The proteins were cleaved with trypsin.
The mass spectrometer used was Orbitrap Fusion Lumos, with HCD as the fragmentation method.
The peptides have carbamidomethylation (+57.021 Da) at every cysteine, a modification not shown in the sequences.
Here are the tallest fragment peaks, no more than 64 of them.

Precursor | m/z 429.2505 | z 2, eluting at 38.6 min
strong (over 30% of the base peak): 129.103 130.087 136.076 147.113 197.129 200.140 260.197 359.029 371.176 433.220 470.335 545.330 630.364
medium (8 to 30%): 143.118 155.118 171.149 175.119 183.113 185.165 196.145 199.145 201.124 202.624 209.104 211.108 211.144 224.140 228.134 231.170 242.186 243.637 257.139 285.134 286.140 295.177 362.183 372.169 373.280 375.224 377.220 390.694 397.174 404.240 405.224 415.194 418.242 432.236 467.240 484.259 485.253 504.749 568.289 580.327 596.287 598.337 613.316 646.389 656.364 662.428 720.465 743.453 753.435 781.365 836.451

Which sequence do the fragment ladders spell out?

Since the precursor at m/z 429.2505 has charge 2+, its neutral mass is 856.486 Da.

y series, read from the C-terminus, beginning at water plus a proton (19.018):
y1 147.113: +128.095 = K
y2 260.197: +113.084 = L/I
y3 373.280: +113.083 = L/I
y4 470.335: +97.055 = P
y5 630.364: +160.029 = C(+57.02)
y6 743.453: +113.089 = L/I
Mass difference, last y ion to MH+: 114.04 = N

Peptide matched to the spectrum: NLCPLIK, computed mass 856.484 Da. These steps cannot tell L from I.

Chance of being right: 99%
Peak assignments: y1-H2O = 129.103, y1-NH3 = 130.087, y1 = 147.113, a2 = 200.140, b2-NH3 = 211.108, b2 = 228.134, y2-H2O = 242.186, y2 = 260.197, internal LCP = 371.176, y3 = 373.280, y4 = 470.335, internal LCPL = 484.259, y5 = 630.364, y6 = 743.453